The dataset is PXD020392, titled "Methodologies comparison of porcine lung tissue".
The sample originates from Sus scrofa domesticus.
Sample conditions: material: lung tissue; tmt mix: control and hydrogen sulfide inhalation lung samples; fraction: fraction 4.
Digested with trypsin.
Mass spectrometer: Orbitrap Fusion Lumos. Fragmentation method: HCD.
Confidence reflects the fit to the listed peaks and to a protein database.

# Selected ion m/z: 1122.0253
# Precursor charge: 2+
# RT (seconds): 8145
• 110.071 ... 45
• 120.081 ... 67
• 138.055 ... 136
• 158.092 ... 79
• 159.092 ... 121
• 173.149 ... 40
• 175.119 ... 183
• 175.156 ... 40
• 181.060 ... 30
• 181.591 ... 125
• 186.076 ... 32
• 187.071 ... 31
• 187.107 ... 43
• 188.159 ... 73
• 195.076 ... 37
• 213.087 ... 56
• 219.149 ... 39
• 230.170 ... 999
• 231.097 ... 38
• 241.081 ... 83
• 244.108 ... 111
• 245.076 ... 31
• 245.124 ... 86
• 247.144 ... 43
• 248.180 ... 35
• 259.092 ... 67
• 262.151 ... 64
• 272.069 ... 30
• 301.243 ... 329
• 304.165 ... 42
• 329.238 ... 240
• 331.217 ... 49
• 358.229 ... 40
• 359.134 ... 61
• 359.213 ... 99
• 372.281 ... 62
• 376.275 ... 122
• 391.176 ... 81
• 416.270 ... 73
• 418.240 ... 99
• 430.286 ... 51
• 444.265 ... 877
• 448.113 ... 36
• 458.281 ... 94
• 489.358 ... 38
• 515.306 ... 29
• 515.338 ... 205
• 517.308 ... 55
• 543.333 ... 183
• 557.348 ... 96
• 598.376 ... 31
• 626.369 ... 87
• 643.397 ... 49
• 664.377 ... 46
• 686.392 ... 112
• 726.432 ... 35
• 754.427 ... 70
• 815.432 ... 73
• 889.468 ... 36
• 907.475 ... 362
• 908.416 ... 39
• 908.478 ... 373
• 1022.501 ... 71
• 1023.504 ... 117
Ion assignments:
ion	m/z
y1	175.119
y2	262.151
y4	418.240
y5	517.308
y6	664.377
y8	907.475
y9	1022.501
b1	329.238
b2	444.265
b3	543.333
y1-17	158.092
y2-17	245.124
y8-18	889.468
b4-64	626.369
b5-64	754.427
a1	301.243
a2	416.270
a3	515.338
VS internal	187.107
FV-28 internal	219.149
GW internal	244.108
FV internal	247.144
FVG internal	304.165
DGW internal	359.134
GWF internal	391.176
C[+57.0215]DDG internal	448.113
imm F	120.081
imm W	159.092
tag ion	230.170
y8 M+1	908.478
Best hit: [+229.1629]-VDVM[+15.9949]QQC[+57.0215]DDGWFVGVSR
ID confidence: 0.99
Modifications: a TMT 6/10/11-plex tag on the N-terminus, oxidation on M4 and carbamidomethylation on C7
Calculated monoisotopic mass: 2242.0350 Da
Error: +0.5 ppm
Explained intensity: 71%
Cleavages seen: 10 of 16
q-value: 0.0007
Precursor neutral mass: 2242.036 Da